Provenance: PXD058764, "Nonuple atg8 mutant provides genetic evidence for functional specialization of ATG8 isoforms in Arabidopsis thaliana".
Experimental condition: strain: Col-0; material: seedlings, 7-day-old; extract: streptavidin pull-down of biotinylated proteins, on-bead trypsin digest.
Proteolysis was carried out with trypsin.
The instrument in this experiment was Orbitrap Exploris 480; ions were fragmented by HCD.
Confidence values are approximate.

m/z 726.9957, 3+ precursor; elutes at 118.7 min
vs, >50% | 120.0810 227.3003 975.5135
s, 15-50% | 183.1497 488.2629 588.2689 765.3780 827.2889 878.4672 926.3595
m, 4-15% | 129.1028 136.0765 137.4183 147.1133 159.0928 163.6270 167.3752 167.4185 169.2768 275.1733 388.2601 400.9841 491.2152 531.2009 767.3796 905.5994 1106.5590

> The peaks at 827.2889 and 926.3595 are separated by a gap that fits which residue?
Observed 99.0706, residue mass 99.0684, matched to valine (V).

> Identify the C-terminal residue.
K (lysine).

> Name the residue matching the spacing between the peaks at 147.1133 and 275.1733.
The difference is 128.0600, which corresponds to glutamine (Q), residue mass 128.0586.

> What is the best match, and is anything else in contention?
MSNYDTDVFMPIFDDIQK - 99%

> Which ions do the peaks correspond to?
imm. F	120.0810
y1-H2O	129.1028
imm. Y	136.0765
y1	147.1133
y2	275.1733
y3	388.2601
y8 2+	488.2629
int. IFDD	491.2152
int. PIFDD	588.2689
y6	765.3780
b7	827.2889
y7	878.4672
b8	926.3595
y8	975.5135
y9	1106.5590

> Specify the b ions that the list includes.
b7 and b8.